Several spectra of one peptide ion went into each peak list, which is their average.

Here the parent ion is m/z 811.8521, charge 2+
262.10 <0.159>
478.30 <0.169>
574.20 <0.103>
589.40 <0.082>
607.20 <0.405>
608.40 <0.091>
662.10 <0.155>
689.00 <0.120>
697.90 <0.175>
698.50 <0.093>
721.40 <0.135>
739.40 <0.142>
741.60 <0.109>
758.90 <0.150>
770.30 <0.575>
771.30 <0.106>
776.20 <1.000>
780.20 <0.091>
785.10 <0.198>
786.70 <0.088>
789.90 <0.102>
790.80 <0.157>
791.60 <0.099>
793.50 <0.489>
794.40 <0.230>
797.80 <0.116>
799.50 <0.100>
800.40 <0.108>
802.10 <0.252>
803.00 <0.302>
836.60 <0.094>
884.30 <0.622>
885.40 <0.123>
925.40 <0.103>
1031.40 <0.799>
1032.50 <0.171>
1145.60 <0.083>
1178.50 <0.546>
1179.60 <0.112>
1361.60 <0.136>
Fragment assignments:
y2 +SR: 262.10
y4 +TD: 478.30
y5 +E: 607.20
y6 +Y: 770.30
y7 +N: 884.30
y8 +F: 1031.40
y9 +F: 1178.50
y11++ +SE: 697.90
b6: 739.40
b9 +NYE: 1145.60
b11 +TD: 1361.60
y11-H2O++: 689.00
b5-H2O: 574.20
parent-H2O++: 803.00
y6 isotope: 771.30
y7 isotope: 885.40
y8 isotope: 1032.50
y9 isotope: 1179.60
Sequence: LDSEFFNYETDSR
Estimated confidence: 99%
Theoretical neutral mass: 1621.6896 Da | Intensity explained: 55% | From protein: Chromatin structure-remodeling complex subunit rsc1 (rsc1, O74964) | Species: Schizosaccharomyces pombe | Order not fixed by the main ion series: L1-D2, S3-E4, T10-D11, S12-R13

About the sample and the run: The sample is from Schizosaccharomyces pombe. Fragmentation method: CID. Fragments were measured at unit resolution, so match them within 0.5 m/z.